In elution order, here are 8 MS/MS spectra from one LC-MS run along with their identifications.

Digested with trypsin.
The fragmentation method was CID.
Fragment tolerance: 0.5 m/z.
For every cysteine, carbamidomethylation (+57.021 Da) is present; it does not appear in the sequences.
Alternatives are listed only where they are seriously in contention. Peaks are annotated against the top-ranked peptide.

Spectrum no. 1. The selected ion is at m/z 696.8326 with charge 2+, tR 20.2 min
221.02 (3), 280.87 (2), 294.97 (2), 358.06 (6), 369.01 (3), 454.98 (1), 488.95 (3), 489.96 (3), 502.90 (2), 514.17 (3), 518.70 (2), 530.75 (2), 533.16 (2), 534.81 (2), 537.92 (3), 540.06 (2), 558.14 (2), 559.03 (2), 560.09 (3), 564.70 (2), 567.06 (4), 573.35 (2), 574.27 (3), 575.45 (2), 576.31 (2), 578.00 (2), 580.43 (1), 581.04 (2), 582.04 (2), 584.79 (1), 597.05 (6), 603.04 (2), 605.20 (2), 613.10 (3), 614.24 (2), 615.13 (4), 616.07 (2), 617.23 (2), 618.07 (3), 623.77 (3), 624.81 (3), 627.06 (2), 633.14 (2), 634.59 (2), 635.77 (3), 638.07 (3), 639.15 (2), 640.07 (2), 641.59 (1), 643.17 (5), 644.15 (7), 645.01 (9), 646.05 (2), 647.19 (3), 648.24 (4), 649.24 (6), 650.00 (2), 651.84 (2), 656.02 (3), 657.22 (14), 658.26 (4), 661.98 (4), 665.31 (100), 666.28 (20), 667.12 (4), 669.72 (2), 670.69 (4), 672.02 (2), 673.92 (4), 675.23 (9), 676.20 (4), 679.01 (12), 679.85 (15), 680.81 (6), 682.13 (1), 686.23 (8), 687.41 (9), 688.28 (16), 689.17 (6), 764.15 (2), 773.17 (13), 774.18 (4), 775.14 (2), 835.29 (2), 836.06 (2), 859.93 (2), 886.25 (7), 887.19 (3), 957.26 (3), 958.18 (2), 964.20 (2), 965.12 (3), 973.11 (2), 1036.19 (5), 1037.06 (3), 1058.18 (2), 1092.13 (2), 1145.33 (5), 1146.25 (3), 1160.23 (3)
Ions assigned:
835.29 y7
558.14 b6
Matches: {"TGAAQEAM[Oxidation]QNTVR": "90%"}

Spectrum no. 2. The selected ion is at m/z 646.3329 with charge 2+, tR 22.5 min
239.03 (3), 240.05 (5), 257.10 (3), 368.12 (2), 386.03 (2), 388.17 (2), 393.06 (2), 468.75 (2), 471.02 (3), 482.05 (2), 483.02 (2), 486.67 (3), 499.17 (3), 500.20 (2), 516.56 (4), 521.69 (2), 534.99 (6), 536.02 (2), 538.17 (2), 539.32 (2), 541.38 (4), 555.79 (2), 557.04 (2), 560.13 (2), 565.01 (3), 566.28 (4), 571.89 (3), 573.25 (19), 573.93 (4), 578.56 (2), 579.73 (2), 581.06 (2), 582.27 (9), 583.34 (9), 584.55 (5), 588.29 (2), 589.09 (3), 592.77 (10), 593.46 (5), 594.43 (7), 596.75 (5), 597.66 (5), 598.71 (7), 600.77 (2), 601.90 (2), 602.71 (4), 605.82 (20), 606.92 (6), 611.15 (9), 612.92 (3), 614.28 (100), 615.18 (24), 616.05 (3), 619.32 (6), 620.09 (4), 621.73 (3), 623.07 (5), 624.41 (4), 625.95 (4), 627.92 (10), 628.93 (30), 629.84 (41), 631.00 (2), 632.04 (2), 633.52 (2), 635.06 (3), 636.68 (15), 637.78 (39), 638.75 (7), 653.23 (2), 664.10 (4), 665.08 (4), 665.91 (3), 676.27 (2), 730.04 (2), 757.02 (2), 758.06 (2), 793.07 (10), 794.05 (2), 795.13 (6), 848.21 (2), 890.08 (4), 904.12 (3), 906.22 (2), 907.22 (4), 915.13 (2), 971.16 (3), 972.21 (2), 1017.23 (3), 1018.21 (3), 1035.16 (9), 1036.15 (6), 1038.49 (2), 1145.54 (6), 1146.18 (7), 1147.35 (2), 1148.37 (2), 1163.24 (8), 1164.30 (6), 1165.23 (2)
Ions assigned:
534.99 y4
664.10 y5 +E
793.07 y6 +E
906.22 y7 +I
1035.16 y8 +E
1163.24 y9 +Q
582.27 y9^2
499.17 b4
627.92 b5 +E
757.02 b6 +E
904.12 b7 +M[Oxidation]
1018.21 y8-NH3
239.03 b2-H2O
611.15 b5-NH3
471.02 a4
573.25 b9^2 or y9-H2O^2
536.02 y4+i
794.05 y6+i
1036.15 y8+i
1164.30 y9+i
Matches: {"KQEIEEM[Oxidation]LQK": "99%"}

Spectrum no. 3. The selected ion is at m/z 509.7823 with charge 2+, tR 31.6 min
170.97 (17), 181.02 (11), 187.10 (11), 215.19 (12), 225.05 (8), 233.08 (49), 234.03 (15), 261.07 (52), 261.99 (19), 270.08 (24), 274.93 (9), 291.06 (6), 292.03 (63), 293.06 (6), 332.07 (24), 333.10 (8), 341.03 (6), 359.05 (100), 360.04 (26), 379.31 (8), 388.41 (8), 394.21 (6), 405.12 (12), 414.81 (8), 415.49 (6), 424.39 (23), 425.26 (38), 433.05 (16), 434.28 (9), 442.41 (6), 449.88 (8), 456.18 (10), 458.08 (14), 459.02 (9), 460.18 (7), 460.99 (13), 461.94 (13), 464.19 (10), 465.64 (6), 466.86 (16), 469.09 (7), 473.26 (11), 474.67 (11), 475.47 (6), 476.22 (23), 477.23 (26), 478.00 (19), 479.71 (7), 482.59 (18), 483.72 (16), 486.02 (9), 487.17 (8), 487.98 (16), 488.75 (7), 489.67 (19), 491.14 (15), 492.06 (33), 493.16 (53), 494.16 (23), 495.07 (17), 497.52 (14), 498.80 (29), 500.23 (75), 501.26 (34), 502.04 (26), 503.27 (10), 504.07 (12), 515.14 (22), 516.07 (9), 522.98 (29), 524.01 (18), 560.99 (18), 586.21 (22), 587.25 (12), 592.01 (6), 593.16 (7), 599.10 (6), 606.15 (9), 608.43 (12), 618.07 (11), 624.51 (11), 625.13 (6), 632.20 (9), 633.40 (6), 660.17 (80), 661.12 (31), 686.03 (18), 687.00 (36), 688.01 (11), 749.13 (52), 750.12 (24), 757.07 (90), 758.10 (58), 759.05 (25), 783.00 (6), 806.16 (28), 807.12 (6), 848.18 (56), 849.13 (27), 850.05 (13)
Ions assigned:
359.05 y3 +PDK
458.08 y4 +V
515.14 y5 +G
586.21 y6 +A
749.13 y7 +Y
848.18 y8 +V
170.97 b2 +AV
270.08 b3 +V
433.05 b4 +Y
504.07 b5 +A
560.99 b6 +G
660.17 b7 +V
757.07 b8 +P
341.03 y3-H2O
486.02 b5-H2O
405.12 a4
360.04 y3+i
516.07 y5+i
661.12 b7+i
750.12 y7+i
849.13 y8+i
Matches: {"AVVYAGVPDK": "99%"}

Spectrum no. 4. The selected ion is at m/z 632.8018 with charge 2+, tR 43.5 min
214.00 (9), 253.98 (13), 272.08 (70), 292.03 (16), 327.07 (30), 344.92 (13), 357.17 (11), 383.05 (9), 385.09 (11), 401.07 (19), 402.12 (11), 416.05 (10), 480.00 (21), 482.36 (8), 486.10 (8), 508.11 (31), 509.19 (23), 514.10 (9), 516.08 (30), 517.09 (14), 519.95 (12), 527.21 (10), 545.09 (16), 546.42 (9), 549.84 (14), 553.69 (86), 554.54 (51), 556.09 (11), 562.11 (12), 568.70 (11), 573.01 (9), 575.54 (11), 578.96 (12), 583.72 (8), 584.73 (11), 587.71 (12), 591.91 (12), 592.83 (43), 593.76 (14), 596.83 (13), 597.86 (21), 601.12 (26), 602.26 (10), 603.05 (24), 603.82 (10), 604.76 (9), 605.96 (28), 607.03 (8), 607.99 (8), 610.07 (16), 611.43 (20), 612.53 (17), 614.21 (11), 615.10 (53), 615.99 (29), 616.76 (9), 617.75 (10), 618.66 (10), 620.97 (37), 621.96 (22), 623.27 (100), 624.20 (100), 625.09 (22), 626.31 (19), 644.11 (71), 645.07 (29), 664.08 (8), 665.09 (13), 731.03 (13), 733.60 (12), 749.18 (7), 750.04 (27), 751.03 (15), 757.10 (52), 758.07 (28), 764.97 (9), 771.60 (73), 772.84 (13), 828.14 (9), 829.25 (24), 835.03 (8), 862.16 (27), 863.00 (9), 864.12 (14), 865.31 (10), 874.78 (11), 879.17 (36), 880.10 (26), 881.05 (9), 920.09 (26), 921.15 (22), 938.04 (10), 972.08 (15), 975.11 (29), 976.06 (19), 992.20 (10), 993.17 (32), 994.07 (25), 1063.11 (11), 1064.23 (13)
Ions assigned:
272.08 y2 +PR
401.07 y3 +E
516.08 y4 +D
644.11 y5 +Q
757.10 y6 +I
920.09 y7 +Y
553.69 y8^2 +W
344.92 b3 +ASW
508.11 b4 +Y
620.97 b5 +I
749.18 b6 +Q
864.12 b7 +D
993.17 b8 +E
253.98 y2-H2O
327.07 b3-H2O
603.05 b5-H2O
480.00 a4
645.07 y5+i
758.07 y6+i
865.31 b7+i
994.07 b8+i
Matches: {"ASWYIQDEPR": "99%"}

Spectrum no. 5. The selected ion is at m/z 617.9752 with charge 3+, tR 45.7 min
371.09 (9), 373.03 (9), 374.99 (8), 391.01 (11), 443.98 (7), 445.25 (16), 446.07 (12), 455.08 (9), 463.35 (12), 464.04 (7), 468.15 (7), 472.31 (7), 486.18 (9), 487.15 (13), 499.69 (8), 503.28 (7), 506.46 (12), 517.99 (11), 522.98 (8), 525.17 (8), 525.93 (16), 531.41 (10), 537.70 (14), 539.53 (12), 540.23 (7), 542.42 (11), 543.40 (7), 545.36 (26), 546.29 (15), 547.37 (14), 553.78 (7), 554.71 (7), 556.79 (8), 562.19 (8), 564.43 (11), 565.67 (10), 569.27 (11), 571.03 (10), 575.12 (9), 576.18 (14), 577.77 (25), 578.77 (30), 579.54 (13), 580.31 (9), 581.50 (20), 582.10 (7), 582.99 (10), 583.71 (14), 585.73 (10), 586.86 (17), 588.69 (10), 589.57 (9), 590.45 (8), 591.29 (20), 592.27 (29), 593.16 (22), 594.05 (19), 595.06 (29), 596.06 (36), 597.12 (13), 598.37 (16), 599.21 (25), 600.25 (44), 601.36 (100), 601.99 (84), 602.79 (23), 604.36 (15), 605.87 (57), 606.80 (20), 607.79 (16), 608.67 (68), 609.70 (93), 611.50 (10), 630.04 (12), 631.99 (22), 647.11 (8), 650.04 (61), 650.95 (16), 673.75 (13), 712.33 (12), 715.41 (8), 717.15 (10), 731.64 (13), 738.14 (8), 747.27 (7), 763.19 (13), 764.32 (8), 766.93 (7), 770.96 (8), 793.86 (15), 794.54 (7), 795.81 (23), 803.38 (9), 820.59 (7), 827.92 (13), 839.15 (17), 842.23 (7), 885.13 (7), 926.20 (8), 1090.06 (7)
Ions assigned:
391.01 y3 +ESR
650.04 y6 +GSD
763.19 y7 +L
591.29 y11^2
472.31 b4
545.36 b10^2
601.99 b11^2 +L
731.64 b14^2 or y14-H2O^2
650.95 y6+i
764.32 y7+i
Matches: {"KEDVAQAALYLGSDESR": "99%"}

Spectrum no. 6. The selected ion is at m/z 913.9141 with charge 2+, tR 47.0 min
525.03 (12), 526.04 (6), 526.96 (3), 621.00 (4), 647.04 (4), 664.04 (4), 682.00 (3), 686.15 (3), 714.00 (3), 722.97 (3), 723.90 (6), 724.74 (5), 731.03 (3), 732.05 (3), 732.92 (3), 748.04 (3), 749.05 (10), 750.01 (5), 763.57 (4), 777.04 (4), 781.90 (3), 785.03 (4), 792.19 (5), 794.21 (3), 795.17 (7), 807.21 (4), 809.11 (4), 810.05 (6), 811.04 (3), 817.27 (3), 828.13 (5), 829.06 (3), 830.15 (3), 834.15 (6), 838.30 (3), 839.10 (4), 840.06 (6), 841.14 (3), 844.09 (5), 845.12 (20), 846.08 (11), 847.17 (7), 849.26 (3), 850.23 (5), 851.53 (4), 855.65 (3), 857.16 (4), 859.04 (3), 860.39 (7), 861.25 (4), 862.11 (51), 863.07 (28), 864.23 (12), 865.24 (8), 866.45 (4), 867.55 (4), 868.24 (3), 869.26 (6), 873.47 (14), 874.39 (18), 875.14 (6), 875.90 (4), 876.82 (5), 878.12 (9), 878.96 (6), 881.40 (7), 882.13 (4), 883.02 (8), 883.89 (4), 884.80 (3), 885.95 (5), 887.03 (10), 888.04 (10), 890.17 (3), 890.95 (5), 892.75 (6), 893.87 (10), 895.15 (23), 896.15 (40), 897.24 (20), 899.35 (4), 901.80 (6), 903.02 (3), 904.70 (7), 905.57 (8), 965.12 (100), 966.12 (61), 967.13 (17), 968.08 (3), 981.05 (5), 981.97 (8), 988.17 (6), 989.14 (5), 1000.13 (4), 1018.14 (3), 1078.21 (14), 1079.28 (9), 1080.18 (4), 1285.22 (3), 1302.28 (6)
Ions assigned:
868.24 y8
965.12 y9 +P
1078.21 y10 +I
621.00 b5
749.05 b6 +Q
862.11 b7 +I
731.03 b6-H2O
732.05 b6-NH3
844.09 b7-H2O
845.12 b7-NH3
834.15 a7
750.01 b6+i
846.08 b7-NH3+i
863.07 b7+i
966.12 y9+i
1079.28 y10+i
Matches: {"VNEDYQIPSGDDYGVR": "90%"}

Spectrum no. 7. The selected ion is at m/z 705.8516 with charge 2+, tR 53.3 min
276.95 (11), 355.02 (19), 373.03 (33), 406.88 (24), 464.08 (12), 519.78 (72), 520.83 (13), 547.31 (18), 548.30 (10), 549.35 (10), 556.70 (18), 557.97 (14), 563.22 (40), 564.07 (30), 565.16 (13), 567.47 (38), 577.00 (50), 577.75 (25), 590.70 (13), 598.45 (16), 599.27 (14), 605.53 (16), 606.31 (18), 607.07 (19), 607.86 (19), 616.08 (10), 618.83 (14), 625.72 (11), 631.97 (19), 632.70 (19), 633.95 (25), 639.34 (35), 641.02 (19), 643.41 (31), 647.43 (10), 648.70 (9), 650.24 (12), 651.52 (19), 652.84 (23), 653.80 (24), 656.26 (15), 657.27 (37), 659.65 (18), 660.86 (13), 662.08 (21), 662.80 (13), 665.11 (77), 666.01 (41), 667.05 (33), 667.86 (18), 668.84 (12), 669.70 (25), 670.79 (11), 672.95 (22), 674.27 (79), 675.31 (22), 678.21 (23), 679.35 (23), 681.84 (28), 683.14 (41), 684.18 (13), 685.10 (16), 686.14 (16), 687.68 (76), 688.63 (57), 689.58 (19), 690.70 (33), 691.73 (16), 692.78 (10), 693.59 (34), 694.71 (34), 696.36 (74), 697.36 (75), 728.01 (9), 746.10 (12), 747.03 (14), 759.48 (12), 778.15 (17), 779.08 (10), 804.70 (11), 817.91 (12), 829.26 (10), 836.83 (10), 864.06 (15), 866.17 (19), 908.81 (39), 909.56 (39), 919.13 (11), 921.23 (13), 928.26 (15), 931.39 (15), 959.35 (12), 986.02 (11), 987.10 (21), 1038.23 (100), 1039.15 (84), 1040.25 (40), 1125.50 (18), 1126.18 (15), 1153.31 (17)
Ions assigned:
665.11 y5
778.15 y6 +L
1038.23 y8 +PY
519.78 y8^2
1125.50 y9 +S
563.22 y9^2
656.26 y11^2 +DA
373.03 b4
746.10 b7 +PYL
355.02 b4-H2O
829.26 b8-H2O
696.36 p-H2O^2
666.01 y5+i
779.08 y6+i
1039.15 y8+i
Matches: {"VDASPYLTELM[Oxidation]R": "98%"}

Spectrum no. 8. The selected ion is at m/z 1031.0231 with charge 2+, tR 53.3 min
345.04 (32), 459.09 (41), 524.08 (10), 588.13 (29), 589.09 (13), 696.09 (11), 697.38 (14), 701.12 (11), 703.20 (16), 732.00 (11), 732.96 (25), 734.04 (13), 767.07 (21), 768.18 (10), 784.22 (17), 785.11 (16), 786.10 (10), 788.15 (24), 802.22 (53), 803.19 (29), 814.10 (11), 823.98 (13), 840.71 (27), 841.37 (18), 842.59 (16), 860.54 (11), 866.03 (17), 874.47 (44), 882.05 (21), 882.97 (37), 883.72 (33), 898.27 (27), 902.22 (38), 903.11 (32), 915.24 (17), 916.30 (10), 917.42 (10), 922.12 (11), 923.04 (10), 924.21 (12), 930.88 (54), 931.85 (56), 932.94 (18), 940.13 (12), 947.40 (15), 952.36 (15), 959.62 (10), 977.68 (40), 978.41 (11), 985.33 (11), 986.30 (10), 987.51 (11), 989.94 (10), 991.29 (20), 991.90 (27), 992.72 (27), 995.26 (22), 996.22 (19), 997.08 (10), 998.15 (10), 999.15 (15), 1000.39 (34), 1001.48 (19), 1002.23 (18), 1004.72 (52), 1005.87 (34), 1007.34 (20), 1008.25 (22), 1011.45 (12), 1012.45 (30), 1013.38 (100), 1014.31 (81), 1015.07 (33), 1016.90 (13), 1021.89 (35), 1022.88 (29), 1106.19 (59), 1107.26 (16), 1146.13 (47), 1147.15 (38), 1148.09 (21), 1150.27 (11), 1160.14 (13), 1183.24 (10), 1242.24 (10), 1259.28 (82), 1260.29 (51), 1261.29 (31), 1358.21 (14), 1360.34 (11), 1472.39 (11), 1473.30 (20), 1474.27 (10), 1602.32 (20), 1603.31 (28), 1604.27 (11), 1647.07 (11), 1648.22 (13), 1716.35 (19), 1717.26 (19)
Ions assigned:
345.04 y3 +PTK
459.09 y4 +N
588.13 y5 +E
701.12 y6 +L
788.15 y7 +S
902.22 y8 +N
1259.28 y11 +LDE
1472.39 y13 +NV
874.47 y16^2 +TSS
930.88 y17^2 +L
589.09 b6
703.20 b7 +N
802.22 b8 +V
915.24 b9 +L
1360.34 b13
784.22 b8-H2O
898.27 b9-NH3
1021.89 p-H2O^2
803.19 b8+i
916.30 b9+i
1260.29 y11+i
Matches: {"TVLTSSNVLDENSLENPTK": "99%"}